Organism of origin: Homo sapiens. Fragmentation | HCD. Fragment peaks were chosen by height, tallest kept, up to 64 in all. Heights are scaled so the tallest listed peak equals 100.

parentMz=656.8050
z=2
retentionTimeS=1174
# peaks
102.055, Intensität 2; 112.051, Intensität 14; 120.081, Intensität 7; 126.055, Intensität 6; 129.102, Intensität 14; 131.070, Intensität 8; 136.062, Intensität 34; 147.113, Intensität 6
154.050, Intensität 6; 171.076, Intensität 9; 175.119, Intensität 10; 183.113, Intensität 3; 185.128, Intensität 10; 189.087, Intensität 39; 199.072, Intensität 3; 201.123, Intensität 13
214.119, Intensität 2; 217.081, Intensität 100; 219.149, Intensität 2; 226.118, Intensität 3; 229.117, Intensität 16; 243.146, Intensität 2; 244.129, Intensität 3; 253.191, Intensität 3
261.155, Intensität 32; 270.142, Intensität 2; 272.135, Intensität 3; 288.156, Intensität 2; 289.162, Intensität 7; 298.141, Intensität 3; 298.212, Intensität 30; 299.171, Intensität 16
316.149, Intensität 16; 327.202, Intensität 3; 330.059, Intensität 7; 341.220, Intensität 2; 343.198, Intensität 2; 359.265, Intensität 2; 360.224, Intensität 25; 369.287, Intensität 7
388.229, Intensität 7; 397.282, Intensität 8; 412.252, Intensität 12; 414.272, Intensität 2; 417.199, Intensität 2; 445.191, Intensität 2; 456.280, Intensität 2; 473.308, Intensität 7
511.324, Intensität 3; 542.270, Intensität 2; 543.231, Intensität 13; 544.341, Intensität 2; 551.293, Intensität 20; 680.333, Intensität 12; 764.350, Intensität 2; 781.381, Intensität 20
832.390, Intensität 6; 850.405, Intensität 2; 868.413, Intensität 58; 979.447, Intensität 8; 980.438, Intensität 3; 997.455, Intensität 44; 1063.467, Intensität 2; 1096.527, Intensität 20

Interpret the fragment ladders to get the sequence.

The precursor has m/z 656.8050 and charge 2+, which gives a neutral mass of 1311.595 Da.

y ions read from the C-terminal end; the starting point is water plus a proton (19.018):
y1 175.119: +156.101 = R
y2 289.162: +114.043 = N
y3 388.229: +99.067 = V
y4 551.293: +163.064 = Y
y5 680.333: +129.040 = E
y6 781.381: +101.048 = T
y7 868.413: +87.032 = S
y8 997.455: +129.042 = E
y9 1096.527: +99.072 = V
The whole peptide (MH+) lies 216.08 above the last y ion, matching a gap consistent with D + T, or E + S

Take a proton (1.007) as the start and read the b series from the N-terminus:
b2 217.081: +216.074 = a gap consistent with D + T, or E + S
b3 316.149: +99.068 = V
b4 445.191: +129.042 = E

These singly charged ions give only part of the sequence: [216.074]VESTEYVNR.

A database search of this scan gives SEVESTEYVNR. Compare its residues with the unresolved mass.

216.074 Da is SE, whose residues add up to 216.075.
Its calculated mass is 1311.594 Da, and the precursor gives 1311.595.

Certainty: almost certain, 99%
Peak assignments:
E immonium: 102.055
y1: 175.119
a2: 189.087
b2-18: 199.072
internal EV-28: 201.123
internal VN: 214.119
b2: 217.081
internal EV: 229.117
y2-17: 272.135
a3: 288.156
y2: 289.162
b3-18: 298.141
b3: 316.149
y3: 388.229
a4: 417.199
b4: 445.191
y4: 551.293
y5: 680.333
y6-17: 764.350
y6: 781.381
y7-18: 850.405
y7: 868.413
y8-18: 979.447
y8-17: 980.438
y8: 997.455
y9: 1096.527